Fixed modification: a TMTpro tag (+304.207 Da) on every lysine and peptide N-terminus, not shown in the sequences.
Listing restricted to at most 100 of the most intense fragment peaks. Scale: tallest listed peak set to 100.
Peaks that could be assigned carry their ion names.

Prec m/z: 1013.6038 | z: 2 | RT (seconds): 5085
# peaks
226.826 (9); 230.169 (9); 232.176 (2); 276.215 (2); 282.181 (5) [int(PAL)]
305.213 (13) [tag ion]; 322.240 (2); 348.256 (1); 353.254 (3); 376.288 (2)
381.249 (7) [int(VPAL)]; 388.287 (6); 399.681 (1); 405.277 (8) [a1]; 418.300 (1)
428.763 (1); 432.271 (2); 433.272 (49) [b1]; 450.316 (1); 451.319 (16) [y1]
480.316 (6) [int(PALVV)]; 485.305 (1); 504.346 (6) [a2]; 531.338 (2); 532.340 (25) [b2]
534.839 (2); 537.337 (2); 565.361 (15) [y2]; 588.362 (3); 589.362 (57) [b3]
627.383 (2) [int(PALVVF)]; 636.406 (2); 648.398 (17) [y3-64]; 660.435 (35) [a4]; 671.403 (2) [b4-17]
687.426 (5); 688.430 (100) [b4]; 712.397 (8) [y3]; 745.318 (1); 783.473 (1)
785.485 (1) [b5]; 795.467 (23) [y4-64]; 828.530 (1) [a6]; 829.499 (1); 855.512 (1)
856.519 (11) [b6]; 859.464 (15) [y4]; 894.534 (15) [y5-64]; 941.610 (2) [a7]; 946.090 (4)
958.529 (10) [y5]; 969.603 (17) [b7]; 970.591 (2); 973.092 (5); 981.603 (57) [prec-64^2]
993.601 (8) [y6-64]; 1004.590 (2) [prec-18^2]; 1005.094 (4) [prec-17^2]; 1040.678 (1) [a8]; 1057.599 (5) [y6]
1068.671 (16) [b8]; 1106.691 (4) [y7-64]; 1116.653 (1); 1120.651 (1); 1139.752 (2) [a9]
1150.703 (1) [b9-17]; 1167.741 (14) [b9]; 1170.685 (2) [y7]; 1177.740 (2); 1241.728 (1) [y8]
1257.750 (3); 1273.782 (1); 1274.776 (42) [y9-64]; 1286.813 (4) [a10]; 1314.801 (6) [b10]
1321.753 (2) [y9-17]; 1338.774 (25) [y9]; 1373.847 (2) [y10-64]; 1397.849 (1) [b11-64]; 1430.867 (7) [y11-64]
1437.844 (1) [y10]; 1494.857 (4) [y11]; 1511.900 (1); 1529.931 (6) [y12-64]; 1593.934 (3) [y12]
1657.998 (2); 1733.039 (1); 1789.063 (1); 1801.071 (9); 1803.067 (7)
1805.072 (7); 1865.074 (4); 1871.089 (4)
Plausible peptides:
1. QVGVPALVVFM(+15.99)NK | almost certain
PTMs: oxidation on M11
Chemical formula: C81[13C]14H158N18[15N]4O23S
Explained intensity: 85%
Observed mass: 2025.193 Da
Residues whose order the peaks leave open: none

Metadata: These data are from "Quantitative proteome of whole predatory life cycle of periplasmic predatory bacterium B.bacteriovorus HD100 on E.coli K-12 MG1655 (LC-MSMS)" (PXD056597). Sample from Bdellovibrio bacteriovorus HD100. Conditions of this sample: strain: HD100 and K-12 MG1655; material: cell pellet; genotype: wild type; medium: Ca/HEPES buffer. For digestion, trypsin was used. The peptides were measured on Orbitrap Fusion Lumos.